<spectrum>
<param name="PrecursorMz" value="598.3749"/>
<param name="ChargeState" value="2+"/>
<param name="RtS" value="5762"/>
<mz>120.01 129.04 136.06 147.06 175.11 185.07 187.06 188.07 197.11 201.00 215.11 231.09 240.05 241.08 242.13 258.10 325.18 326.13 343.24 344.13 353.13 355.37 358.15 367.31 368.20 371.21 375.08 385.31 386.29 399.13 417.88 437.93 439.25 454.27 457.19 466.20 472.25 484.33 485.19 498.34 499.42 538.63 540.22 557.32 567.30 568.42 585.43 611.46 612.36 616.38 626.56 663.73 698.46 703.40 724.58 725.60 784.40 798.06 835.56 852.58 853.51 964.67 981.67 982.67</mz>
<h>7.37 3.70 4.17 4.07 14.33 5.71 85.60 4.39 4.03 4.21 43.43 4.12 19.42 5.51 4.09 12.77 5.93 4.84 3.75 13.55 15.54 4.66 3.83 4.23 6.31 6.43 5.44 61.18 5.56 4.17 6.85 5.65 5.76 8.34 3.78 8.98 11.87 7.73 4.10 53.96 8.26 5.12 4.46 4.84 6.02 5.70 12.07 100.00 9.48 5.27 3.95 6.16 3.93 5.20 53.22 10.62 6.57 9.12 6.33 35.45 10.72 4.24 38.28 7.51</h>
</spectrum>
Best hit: TLEQILLPLR - 0.99
Molecular formula: C55H98N14O15
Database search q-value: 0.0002
Observed mass: 1194.735 Da
Order taken from the database: T1-L2, P8-L9
Ion assignments: y5 611.46; a2 187.06; y3 385.31; y4 498.34; y6 724.58; b2 215.11; y8 981.67; y7 852.58; y1 175.11; b3 344.13; b5 585.43; b4 472.25; y7 13C 853.51; y6 13C 725.60; y5 13C 612.36; b4-H2O 454.27; y4 13C 499.42; y8 13C 982.67; y7-NH3 835.56; y3-NH3 368.20; b5-H2O 567.30; y3 13C 386.29; a5 557.32; y8-NH3 964.67; y3-H2O 367.31; b2-H2O 197.11; b6 698.46

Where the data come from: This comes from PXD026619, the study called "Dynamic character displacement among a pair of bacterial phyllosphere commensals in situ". Species in the dataset: Rhizobium sp. Leaf68 and Sphingomonas sp. Leaf257. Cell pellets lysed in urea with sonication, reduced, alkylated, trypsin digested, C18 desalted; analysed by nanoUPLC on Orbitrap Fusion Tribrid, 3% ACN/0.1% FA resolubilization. Proteolysis: trypsin. Tandem mass spectra were obtained on Orbitrap Fusion by means of HCD fragmentation. Fragment m/z values are accurate only to about 0.5.